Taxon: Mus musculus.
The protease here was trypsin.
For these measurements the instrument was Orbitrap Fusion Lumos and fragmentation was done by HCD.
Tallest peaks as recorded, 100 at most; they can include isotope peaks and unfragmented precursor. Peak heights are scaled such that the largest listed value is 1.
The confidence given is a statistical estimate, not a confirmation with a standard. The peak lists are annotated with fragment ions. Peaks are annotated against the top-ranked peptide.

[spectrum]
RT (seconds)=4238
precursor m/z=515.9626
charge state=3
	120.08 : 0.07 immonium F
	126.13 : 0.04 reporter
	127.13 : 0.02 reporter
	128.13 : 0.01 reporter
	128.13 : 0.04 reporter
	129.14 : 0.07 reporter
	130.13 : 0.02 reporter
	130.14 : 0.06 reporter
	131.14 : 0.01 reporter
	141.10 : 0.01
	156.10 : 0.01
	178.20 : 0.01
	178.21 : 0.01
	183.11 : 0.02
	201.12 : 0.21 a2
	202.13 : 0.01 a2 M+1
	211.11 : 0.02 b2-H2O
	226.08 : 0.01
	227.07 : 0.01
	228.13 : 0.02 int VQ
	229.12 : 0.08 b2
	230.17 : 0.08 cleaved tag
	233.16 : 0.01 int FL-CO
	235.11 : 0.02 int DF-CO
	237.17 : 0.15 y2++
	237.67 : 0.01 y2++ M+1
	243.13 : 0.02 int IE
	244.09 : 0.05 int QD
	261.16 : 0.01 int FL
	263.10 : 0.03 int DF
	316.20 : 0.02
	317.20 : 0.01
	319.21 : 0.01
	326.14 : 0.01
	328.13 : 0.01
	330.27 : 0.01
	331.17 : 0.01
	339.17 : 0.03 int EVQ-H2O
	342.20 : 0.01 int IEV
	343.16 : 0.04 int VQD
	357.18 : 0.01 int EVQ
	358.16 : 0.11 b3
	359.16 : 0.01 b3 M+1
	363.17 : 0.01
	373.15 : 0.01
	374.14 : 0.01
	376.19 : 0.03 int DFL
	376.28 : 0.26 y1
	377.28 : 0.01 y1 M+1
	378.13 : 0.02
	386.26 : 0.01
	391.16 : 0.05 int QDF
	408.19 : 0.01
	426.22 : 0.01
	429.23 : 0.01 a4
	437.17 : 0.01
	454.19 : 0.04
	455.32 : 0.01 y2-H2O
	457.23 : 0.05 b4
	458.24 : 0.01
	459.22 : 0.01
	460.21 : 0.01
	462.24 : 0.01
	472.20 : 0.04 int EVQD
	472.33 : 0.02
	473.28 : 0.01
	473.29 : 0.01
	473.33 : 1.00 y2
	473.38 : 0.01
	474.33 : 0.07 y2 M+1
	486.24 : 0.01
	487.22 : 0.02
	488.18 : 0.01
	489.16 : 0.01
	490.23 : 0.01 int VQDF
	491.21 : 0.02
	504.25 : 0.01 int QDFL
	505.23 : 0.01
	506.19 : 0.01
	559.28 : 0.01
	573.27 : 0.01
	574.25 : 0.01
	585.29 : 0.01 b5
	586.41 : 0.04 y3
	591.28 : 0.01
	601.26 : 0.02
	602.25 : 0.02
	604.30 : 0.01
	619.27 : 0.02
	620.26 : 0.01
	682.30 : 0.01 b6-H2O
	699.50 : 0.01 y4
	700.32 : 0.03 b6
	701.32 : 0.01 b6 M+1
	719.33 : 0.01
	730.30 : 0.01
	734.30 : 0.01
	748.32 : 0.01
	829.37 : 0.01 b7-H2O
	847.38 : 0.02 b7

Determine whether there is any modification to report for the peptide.
Yes, specifically a TMT 6/10/11-plex tag on K11.

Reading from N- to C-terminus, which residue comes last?
K (lysine).

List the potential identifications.
1. DIEVQDFLIPK(tmt) [99%]

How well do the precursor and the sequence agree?
The m/z should be 515.9624 in theory, so the error is +0.4 ppm.